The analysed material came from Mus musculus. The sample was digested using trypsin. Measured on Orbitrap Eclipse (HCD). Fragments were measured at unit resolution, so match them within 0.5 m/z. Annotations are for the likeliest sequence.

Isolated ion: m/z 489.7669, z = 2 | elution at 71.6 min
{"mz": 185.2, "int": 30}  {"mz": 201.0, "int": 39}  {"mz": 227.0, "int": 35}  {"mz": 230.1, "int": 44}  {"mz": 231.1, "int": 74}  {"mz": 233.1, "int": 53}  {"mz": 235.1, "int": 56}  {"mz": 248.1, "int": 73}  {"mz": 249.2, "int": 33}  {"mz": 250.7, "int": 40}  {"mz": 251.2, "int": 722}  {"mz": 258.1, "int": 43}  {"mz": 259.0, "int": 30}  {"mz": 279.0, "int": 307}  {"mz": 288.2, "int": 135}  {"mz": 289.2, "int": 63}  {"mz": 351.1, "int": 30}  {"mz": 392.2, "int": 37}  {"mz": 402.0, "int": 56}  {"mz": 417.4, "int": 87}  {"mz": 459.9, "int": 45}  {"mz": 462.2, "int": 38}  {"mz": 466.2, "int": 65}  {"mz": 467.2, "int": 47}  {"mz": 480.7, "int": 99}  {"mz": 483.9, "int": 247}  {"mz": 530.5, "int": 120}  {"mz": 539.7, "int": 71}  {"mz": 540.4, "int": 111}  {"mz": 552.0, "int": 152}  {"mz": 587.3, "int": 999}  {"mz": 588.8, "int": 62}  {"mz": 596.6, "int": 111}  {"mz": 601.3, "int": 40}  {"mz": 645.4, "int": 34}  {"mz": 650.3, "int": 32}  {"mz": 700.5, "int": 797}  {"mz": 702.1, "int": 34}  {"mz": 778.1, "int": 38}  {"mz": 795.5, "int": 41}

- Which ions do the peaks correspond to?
  - 251.2: a_2
- 279.0: b_2
- 288.2: y_2
- 392.2: b_3
- 417.4: y_3
- 480.7: parent-18^2
- 530.5: y_4
- 587.3: y_5
- 700.5: y_6

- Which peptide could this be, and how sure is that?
  DYLGLEIR
P(correct): 99%
Could also be: none

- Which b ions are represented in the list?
  b2 and b3.

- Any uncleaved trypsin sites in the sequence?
  Zero missed sites.